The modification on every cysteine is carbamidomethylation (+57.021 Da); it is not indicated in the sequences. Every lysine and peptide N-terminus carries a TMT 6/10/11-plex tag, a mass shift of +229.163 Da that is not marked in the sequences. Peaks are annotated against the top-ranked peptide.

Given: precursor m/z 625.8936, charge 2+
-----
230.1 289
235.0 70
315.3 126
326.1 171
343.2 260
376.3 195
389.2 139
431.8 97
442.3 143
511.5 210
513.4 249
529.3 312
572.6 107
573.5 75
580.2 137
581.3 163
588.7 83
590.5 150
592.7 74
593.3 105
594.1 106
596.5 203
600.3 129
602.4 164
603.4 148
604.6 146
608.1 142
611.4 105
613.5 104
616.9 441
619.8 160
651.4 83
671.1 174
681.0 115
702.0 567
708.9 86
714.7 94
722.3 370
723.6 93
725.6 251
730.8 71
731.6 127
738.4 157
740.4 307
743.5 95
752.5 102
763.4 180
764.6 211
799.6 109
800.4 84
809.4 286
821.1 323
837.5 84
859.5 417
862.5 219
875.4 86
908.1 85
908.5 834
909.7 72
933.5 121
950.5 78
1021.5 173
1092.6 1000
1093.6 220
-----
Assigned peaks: 738.4 y7+, 809.4 y8+, 908.5 y9+, 442.3 b2+, 513.4 b3+, 740.4 b5+, 837.5 b6+, 326.1 y3-NH3+, 315.3 a1+, 343.2 y3+ or b1+, 616.9 p-H2O++, 909.7 y9+ M+1
Potential peptides:
1. IVALNPAPAR, confident, 98%
Calculated monoisotopic mass: 1249.7709 Da | Matched intensity: 25% | Backbone bonds with an ion: 5 of 9 | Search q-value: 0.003 | Neutral mass: 1249.773 Da | Cleavage: one end was not made by the enzyme

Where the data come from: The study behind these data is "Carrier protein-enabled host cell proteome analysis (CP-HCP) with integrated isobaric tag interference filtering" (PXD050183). Derived from Escherichia coli. Experimental condition: strain: DH5-alpha; material: cell lysate digest; medium: LB broth. The protein sample was treated with trypsin for digestion. Instrument = Orbitrap Fusion; fragmentation = CID. Fragment tolerance: 0.5 m/z.